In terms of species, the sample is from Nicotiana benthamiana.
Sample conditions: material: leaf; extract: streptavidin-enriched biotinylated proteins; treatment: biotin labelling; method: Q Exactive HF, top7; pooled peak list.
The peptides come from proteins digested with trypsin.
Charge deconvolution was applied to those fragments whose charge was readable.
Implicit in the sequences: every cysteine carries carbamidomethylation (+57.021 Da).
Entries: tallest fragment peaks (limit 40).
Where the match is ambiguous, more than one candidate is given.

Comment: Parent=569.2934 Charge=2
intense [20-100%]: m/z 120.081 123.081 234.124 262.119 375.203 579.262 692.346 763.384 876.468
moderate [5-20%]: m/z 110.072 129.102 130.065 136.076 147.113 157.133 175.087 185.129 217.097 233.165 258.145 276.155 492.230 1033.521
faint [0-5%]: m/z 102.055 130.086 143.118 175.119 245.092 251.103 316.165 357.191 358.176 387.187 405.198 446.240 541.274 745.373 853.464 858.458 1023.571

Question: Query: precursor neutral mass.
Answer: Result 1136.572 Da; calc: (m/z − 1.00728) × 2.

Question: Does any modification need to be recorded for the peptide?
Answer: No reportable modification.

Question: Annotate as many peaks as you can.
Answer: 147.113 y(1) | 276.155 y(2) | 405.198 y(3) | 492.230 y(4) | 579.262 y(5) | 692.346 y(6) | 763.384 y(7) | 876.468 y(8) | 262.119 b(2) | 375.203 b(3) | 446.240 b(4) | 129.102 y(1)-H2O | 130.086 y(1)-NH3 | 258.145 y(2)-H2O | 387.187 y(3)-H2O | 745.373 y(7)-H2O | 858.458 y(8)-H2O | 245.092 b(2)-NH3 | 357.191 b(3)-H2O | 358.176 b(3)-NH3 | 234.124 a(2) | 157.133 IA-CO internal | 185.129 IA internal | 102.055 imm. E | 120.081 imm. F

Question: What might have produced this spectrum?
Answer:
- NFIALSSEEK [very high]

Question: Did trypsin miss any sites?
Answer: No missed sites.